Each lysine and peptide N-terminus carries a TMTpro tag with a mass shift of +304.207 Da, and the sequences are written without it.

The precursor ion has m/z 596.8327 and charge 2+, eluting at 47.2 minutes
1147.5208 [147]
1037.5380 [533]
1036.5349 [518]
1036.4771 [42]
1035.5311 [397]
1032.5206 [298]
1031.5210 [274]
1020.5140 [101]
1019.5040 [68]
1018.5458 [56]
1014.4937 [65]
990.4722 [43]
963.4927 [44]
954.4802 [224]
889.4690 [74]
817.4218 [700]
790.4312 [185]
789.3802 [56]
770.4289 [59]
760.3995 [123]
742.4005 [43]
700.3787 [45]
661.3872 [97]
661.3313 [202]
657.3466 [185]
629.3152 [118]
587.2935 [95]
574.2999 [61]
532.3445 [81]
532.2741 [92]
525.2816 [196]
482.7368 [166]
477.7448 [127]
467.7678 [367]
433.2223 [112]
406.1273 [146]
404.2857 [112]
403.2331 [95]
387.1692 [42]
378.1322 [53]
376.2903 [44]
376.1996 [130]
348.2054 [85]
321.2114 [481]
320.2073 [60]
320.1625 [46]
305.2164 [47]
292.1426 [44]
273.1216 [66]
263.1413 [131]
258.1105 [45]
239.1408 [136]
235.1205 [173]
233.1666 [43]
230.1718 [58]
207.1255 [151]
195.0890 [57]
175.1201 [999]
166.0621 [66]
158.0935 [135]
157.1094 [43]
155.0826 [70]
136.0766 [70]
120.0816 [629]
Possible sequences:
#1 VQEELDR (0.80)
#2 VQEEIDR (0.10)
Mass alone cannot separate the I and L versions.
Precursor neutral mass: 1191.651 Da
Identified fragments (first sequence):
1147.5208 [147] (none)
1037.5380 [533] (none)
1036.5349 [518] (none)
1036.4771 [42] (none)
1035.5311 [397] (none)
1032.5206 [298] (none)
1031.5210 [274] (none)
1020.5140 [101] (none)
1019.5040 [68] (none)
1018.5458 [56] (b6)
1014.4937 [65] (none)
990.4722 [43] (none)
963.4927 [44] (none)
954.4802 [224] (none)
889.4690 [74] (none)
817.4218 [700] (none)
790.4312 [185] (b4)
789.3802 [56] (y6)
770.4289 [59] (none)
760.3995 [123] (none)
742.4005 [43] (none)
700.3787 [45] (none)
661.3872 [97] (b3)
661.3313 [202] (none)
657.3466 [185] (none)
629.3152 [118] (none)
587.2935 [95] (none)
574.2999 [61] (none)
532.3445 [81] (b2)
532.2741 [92] (y4)
525.2816 [196] (none)
482.7368 [166] (none)
477.7448 [127] (none)
467.7678 [367] (none)
433.2223 [112] (none)
406.1273 [146] (none)
404.2857 [112] (b1)
403.2331 [95] (y3)
387.1692 [42] (none)
378.1322 [53] (none)
376.2903 [44] (a1)
376.1996 [130] (none)
348.2054 [85] (none)
321.2114 [481] (none)
320.2073 [60] (none)
320.1625 [46] (none)
305.2164 [47] (intact tag)
292.1426 [44] (none)
273.1216 [66] (y2-NH3)
263.1413 [131] (none)
258.1105 [45] (none)
239.1408 [136] (none)
235.1205 [173] (none)
233.1666 [43] (none)
230.1718 [58] (none)
207.1255 [151] (none)
195.0890 [57] (none)
175.1201 [999] (y1)
166.0621 [66] (none)
158.0935 [135] (y1-NH3)
157.1094 [43] (y1-H2O)
155.0826 [70] (none)
136.0766 [70] (none)
120.0816 [629] (none)

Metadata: In terms of species, the sample is from Mus musculus. The digest was prepared with trypsin. Precursors were fragmented using HCD; instrument: Orbitrap Exploris 480.